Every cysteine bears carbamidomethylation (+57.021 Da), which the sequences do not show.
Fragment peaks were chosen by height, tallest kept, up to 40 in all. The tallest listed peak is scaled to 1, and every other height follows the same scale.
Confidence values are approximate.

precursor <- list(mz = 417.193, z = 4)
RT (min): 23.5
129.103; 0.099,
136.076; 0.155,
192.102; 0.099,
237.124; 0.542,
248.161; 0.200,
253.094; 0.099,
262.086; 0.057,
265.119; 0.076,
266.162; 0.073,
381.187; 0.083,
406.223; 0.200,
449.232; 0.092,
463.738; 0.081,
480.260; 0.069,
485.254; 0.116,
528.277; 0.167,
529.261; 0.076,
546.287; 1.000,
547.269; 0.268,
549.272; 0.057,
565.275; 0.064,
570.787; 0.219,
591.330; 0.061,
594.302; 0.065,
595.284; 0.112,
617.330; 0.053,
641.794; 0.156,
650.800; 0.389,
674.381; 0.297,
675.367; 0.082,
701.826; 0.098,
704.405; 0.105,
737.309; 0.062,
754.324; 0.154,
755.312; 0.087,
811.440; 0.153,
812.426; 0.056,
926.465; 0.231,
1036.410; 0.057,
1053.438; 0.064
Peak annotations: 248.161 y2 | 449.232 y4 | 546.287 y5 | 674.381 y6 | 811.440 y7 | 406.223 y7++ | 926.465 y8 | 463.738 y8++ | 570.787 y10++ | 650.800 y11++ | 265.119 b2 | 129.103 y1-H2O | 528.277 y5-H2O | 529.261 y5-NH3 | 641.794 y11-H2O++ | 237.124 a2 | 253.094 int DH | 262.086 int TC | 266.162 int HK | 381.187 int DHK | 136.076 Y immonium
Top hit: TYTCN[+0.9840]VDHKPSNTK
ID confidence: fairly confident
Modified residues: deamidation on N5 | Chemical formula: C69H108N20O26S | Intensity explained: 72% | Bond coverage: 9 of 13

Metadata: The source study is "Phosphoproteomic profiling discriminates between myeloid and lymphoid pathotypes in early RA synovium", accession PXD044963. The sample was taken from Homo sapiens. Sample conditions: material: synovial tissue biopsy; clinical group: rheumatoid arthritis, myeloid pathotype; treatment: none (treatment-naive); extract: total proteome. For digestion, trypsin was used. Acquisition was done on Q Exactive.